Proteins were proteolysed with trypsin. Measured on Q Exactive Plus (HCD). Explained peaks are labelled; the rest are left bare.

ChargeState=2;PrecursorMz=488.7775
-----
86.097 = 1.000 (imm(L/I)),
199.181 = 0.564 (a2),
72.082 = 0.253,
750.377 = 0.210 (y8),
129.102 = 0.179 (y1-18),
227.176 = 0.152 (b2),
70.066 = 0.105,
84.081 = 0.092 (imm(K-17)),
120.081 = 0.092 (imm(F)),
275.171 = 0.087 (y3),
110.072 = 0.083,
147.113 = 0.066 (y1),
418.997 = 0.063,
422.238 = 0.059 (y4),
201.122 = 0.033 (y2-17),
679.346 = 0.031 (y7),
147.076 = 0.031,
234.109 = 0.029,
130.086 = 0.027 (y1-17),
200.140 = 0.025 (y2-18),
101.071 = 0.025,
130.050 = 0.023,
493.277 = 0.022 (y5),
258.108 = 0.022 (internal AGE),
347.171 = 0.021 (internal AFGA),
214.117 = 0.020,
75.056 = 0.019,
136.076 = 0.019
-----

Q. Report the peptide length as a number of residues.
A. The peptide is 10 residues long.

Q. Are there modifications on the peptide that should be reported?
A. None.

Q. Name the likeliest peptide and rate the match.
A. {"LIAGEAFGAK": "near certain, 99%"}

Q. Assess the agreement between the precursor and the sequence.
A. From the calculated m/z, 488.7767, an error of +1.6 ppm follows.

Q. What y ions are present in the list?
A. y1, y3, y4, y5, y7 and y8.

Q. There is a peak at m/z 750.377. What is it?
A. m/z 750.377 is due to y8, that is, the last 8 residues (AGEAFGAK), charge 1+.

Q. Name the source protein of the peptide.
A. Pirin-like protein CC_3178 (CC_3178, P58114), residues 156 to 165.